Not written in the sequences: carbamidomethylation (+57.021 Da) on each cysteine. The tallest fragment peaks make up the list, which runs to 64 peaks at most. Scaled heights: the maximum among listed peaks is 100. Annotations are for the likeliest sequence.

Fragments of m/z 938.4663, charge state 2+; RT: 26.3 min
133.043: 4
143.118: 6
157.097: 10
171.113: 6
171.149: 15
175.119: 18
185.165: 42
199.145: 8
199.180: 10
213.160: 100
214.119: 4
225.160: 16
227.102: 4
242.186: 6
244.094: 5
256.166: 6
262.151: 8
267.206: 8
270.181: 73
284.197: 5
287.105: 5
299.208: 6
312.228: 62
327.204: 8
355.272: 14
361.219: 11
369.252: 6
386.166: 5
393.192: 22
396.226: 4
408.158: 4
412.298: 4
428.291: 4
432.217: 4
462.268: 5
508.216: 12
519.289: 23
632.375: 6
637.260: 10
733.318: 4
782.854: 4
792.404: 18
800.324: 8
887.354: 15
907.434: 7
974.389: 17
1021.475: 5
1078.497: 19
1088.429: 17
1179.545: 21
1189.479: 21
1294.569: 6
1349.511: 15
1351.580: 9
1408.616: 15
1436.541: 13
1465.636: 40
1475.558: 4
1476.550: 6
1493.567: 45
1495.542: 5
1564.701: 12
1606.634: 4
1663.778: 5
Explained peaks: immonium C(cam) (133.043); int(LG-CO) (143.118); int(VG) (157.097); int(LG) (171.113); int(VV-CO) (171.149); y1+ (175.119); a2+ (185.165); int(VV) (199.145); b2+ (213.160); int(VGG) (214.119); int(VVG) (256.166); b3+ (312.228); y3+ (361.219); int(IVVG) (369.252); y4+ (462.268); y5+ (519.289); y6+ (632.375); y15++ (733.318); y16++ (782.854); y7+ (792.404); y8+ (907.434); y9+ (1021.475); y10+ (1078.497); y11+ (1179.545); y12+ (1294.569); y13+ (1351.580); y14+ (1408.616); y15+ (1465.636); y16+ (1564.701); y17+ (1663.778)
Peptide call: VIVVGGGDTGNDCLGTSVR
Confidence: 0.99
Alternative assignments: none close
Calculated monoisotopic mass: 1874.9156 Da
Precursor mass error: +1.3 ppm
Matched intensity: 55%
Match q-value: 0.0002
From protein: Glutamate synthase [NADH] (GLT1, Q12680)
Measured neutral mass: 1874.918 Da
Order not fixed by the main ion series: V1-I2, S17-V18

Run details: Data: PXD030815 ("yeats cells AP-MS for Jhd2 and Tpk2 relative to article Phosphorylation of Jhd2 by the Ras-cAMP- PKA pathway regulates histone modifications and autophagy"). Sample from Saccharomyces cerevisiae. Conditions of this sample: material: affinity-purified protein complexes from cell lysate; medium: YPD rich medium; time: grown to OD600 1.0; extract: anti-FLAG or IgG bead affinity purification, on-bead trypsin digest. Digestion protease: trypsin. Peptides were fragmented with HCD and the spectra were recorded on Q Exactive HF.